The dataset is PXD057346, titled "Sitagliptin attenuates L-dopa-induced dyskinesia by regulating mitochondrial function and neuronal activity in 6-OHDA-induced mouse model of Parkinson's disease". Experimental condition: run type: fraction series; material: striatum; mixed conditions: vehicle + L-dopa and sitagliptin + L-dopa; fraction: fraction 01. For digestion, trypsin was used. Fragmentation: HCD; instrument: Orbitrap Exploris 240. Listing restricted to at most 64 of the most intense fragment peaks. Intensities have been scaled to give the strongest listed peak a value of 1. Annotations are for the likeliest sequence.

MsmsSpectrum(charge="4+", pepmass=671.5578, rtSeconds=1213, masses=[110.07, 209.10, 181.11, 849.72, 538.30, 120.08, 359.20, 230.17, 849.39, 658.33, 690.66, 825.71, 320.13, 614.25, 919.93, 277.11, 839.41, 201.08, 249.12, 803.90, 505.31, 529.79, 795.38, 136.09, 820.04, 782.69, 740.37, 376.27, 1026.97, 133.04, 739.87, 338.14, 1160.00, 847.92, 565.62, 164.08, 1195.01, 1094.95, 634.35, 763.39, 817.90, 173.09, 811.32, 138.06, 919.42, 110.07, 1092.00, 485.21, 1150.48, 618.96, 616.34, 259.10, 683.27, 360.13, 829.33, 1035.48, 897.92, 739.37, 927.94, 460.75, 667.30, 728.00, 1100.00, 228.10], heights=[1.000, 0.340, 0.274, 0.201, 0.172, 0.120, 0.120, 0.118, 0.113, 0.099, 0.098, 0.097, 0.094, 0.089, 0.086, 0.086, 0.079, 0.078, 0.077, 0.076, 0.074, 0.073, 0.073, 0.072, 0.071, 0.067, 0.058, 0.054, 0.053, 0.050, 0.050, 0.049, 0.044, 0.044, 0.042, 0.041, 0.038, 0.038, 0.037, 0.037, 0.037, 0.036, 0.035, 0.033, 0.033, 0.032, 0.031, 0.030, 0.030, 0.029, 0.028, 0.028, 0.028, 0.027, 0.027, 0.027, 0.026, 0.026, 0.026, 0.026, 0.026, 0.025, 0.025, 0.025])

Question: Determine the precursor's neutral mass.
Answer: Result 2682.202 Da; calc: (m/z − 1.00728) × 4.

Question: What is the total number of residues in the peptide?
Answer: Length: 20 residues.

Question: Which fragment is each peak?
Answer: 376.27 [y1 +K[TMT6plex]]; 505.31 [y2 +E]; 634.35 [y3 +E]; 763.39 [y4 +E]; 538.30 [y6++ +RR]; 359.20 [y6+++]; 847.92 [y12++]; 565.62 [y12+++]; 927.94 [y13++ +C[Carbamidomethyl]]; 618.96 [y13+++]; 1035.48 [y15++ +SQ]; 690.66 [y15+++]; 1100.00 [y16++ +E]; 782.69 [y17+++ +F]; 825.71 [y18+++ +E]; 849.39 [y19+++ +A]; 209.10 [b2 +HA]; 338.14 [b3 +E]; 485.21 [b4 +F]; 614.25 [b5 +E]; 829.33 [b7 +SQ]; 616.34 [y3-H2O]; 529.79 [y6-NH3++]; 658.33 [y9-NH3++]; 739.37 [y10-H2O++]; 739.87 [y10-NH3++]; 803.90 [y11-NH3++]; 839.41 [y12-NH3++]; 919.42 [y13-NH3++]; 1026.97 [y15-NH3++]; 320.13 [b3-H2O]; 683.27 [b6-H2O]; 811.32 [b7-H2O]; 181.11 [a2]; 667.30 [parent-NH3++++]; 173.09 [internal AE-CO]; 201.08 [internal AE]; 249.12 [internal EF-CO]; 259.10 [internal EF-H2O]; 277.11 [internal EF]; 360.13 [internal QC[Carbamidomethyl]A]; 110.07 [immonium H]; 120.08 [immonium F]; 133.04 [immonium C(cam)]; 230.17 [intact tag]; 740.37 [y10-NH3++ isotope]; 849.72 [y19+++ isotope]

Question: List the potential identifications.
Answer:
  HAEFESQC[Carbamidomethyl]AQYAADRREEEK[TMT6plex] [99%]

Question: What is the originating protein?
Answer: Neurobeachin (Nbea, Q9EPN1), residues 1990 to 2009.